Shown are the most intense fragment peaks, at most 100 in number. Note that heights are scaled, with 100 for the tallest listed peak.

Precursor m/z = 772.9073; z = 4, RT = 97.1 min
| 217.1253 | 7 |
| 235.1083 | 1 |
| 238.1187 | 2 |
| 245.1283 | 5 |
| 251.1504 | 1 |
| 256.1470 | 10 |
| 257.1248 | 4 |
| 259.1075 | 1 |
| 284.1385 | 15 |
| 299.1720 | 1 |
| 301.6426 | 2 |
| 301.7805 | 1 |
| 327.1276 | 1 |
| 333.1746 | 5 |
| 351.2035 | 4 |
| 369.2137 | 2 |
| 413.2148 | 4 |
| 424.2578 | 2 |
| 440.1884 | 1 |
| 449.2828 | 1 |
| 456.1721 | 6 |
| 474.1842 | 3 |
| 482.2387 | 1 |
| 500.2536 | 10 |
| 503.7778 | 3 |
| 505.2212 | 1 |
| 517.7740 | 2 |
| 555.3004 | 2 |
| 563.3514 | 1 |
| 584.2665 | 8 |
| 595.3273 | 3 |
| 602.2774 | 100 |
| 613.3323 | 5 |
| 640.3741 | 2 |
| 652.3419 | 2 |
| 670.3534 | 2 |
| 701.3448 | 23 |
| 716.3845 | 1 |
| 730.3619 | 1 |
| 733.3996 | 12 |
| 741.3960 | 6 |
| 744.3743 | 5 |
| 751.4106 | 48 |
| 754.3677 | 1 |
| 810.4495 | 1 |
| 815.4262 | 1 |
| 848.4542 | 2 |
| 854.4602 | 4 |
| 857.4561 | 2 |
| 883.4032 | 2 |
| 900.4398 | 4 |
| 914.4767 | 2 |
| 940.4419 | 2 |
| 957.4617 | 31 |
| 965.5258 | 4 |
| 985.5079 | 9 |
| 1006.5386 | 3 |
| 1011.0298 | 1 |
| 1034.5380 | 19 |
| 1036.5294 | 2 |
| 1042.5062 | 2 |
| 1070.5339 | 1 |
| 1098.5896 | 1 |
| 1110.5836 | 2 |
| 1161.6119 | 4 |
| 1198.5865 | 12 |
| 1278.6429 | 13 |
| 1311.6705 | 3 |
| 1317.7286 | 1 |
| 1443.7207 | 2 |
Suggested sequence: VVLHSSQPWPFPASLMIGAIGQAVPGDGEK (confidence 99%)
Modified residues: none
Calculated monoisotopic mass: 3087.5852 Da
Share of listed intensity explained: 79%
Source protein: NAD(+) diphosphatase (SMACR_06704, A0A8S8ZWD5)
Neutral mass: 3087.600 Da
Stretches of unproven order: V1-H4, S5-Q7, P10-F11, A13-M16, G18-A19, Q22-A23, G26-D27, G28-K30
Fragment matches: 245.1283 int. PF, 251.1504 int. LH, 257.1248 int. GQA, 284.1385 int. PW, 299.1720 int. IGQ, 301.6426 y6^2, 327.1276 int. PGDG, 333.1746 y3, 369.2137 int. PASL, 413.2148 int. PFPA, 440.1884 int. HSSQ, 449.2828 b4, 456.1721 int. PGDGE, 500.2536 int. PASLM, 505.2212 y5, 517.7740 b9^2, 584.2665 y6-H2O, 602.2774 y6, 613.3323 int. PFPASL, 701.3448 y7, 733.3996 b7-H2O, 751.4106 b7, 754.3677 y8-H2O, 815.4262 b15-NH3^2, 848.4542 b8, 857.4561 y18^2, 883.4032 y9-NH3, 900.4398 y9, 940.4419 y10-NH3, 957.4617 y10, 1006.5386 a9, 1034.5380 b9, 1070.5339 y11, 1198.5865 y13, 1278.6429 b11, 1311.6705 y14

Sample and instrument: The analysed material came from Sordaria macrospora. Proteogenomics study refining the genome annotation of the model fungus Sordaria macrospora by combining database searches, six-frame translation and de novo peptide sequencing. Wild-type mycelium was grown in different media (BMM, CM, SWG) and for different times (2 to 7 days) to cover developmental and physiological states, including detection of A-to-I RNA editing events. Conditions of this sample: strain: R19027 (wild type); genotype: wild type; genome: PRJNA391581; material: mycelium; time: 7 days; medium: BMM liquid medium; method: trypsin digestion, pH 8. Proteolysis: trypsin.